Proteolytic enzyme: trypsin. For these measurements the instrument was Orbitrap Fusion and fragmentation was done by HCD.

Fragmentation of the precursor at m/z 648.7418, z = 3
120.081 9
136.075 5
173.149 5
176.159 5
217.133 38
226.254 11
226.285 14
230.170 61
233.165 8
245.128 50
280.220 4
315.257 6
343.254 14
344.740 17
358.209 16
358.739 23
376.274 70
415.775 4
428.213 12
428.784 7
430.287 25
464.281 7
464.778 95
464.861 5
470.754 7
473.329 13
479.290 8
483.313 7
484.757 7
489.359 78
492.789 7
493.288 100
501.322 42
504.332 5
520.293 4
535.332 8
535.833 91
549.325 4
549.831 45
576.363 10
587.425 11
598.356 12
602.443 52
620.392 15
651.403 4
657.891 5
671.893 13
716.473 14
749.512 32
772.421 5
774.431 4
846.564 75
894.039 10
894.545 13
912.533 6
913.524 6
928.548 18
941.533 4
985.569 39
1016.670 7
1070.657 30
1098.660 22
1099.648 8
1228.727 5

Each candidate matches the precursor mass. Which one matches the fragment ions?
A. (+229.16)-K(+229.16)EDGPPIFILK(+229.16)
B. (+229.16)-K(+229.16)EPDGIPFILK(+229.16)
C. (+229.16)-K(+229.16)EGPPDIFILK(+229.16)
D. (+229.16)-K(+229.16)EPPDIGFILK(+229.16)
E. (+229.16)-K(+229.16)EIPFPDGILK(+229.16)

Answer: B, (+229.16)-K(+229.16)EPDGIPFILK(+229.16). The b and y ions that match come to 12 for A, 17 for B, 10 for C, 10 for D and 8 for E.

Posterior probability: 99%
Peak labels: 120.081 = Imm-F | 217.133 = internal PF-CO | 230.170 = tag ion | 245.128 = internal PF | 358.209 = internal IPF | 358.739 = b(2)²⁺ | 376.274 = y(1) | 464.778 = b(4)²⁺ | 489.359 = y(2) | 493.288 = b(5)²⁺ | 549.831 = b(6)²⁺ | 587.425 = b(1) | 598.356 = b(7)²⁺ | 602.443 = y(3) | 671.893 = b(8)²⁺ | 716.473 = b(2) | 749.512 = y(4) | 846.564 = y(5) | 928.548 = b(4) | 985.569 = b(5) | 1016.670 = y(7) | 1070.657 = a(6) | 1098.660 = b(6)